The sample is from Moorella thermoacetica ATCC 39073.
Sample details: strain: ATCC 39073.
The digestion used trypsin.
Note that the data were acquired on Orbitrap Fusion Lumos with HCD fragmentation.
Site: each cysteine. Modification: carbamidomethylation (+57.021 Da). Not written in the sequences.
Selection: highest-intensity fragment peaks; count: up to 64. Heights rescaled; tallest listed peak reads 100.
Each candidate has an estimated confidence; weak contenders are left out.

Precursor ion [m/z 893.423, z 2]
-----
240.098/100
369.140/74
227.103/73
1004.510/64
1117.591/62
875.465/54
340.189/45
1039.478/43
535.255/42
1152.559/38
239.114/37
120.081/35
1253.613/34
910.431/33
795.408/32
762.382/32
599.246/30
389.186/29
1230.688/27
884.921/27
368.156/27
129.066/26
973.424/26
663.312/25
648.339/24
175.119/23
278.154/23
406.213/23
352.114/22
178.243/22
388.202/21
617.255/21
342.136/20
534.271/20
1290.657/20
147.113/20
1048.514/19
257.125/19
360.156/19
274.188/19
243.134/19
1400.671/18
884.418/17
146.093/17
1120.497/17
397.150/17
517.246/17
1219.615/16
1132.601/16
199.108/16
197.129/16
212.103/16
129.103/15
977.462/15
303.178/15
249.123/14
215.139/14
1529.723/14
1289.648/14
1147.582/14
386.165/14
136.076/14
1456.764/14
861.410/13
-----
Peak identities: [(147.113, "y1"), (278.154, "y2"), (406.213, "y3"), (535.255, "y4"), (648.339, "y5"), (795.408, "y6"), (910.431, "y7"), (1039.478, "y8"), (1152.559, "y9"), (1253.613, "y10"), (1400.671, "y11"), (1529.723, "y12"), (257.125, "b2"), (386.165, "b3"), (129.103, "y1-H2O"), (388.202, "y3-H2O"), (389.186, "y3-NH3"), (517.246, "y4-H2O"), (239.114, "b2-H2O"), (240.098, "b2-NH3"), (368.156, "b3-H2O"), (369.140, "b3-NH3"), (617.255, "b5-NH3"), (973.424, "b8-H2O"), (1120.497, "b9-H2O"), (884.418, "prec-H2O++"), (197.129, "int(TL-H2O)"), (215.139, "int(TL)"), (243.134, "int(LE)"), (249.123, "int(FT)"), (120.081, "immonium F"), (884.921, "prec-H2O++ iso1")]
Top hit: QQEFTLEDFLEQMK (confidence 99%)
Modifications: none
Chemical formula: C79H120N18O27S
Calculated monoisotopic mass: 1784.8291 Da
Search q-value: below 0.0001
Order taken from the database: none